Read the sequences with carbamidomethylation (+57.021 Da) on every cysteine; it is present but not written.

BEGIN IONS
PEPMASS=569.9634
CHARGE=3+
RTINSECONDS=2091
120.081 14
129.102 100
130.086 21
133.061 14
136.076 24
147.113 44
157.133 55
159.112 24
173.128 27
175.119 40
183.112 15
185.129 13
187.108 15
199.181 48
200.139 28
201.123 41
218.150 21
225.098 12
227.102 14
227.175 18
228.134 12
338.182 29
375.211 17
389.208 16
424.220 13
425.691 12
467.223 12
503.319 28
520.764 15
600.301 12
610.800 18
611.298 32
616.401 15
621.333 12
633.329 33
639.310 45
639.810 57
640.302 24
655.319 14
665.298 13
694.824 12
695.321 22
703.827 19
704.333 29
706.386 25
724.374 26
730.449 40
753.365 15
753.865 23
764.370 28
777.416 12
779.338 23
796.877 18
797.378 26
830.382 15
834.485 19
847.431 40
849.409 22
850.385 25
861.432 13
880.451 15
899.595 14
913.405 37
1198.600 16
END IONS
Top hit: NLNHADNAQNLTAIAK
Certainty: confident
Alternatives: nothing close
PTMs: none
Calculated monoisotopic mass: 1706.8700 Da
Precursor error: -1.0 ppm
Cleavages seen: 9 of 15
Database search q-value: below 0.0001
Protein: Talin-1 (A0A7M7H5R8)
Position in protein: 1198-1213
Stretches of unproven order: N1-L2, N3-D6, T12-I14
Peak identities: 147.113 = y1+; 218.150 = y2+; 503.319 = y5+; 616.401 = y6+; 730.449 = y7+; 228.134 = b2+; 665.298 = b6+; 779.338 = b7+; 850.385 = b8+; 425.691 = b8++; 129.102 = y1-H2O+; 130.086 = y1-NH3+; 201.123 = y2-NH3+; 200.139 = a2+
Probably co-isolated: RPQDNLHPEGEFIR, charge 3, m/z 569.96; its peaks: 175.119 = y1+; 621.333 = y5+; 724.374 = b6+; 847.431 = y7+; 861.432 = b7+

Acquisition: The material is from Nasonia vitripennis. Peptides were produced with trypsin as the protease. Instrument for these spectra: Q Exactive HF.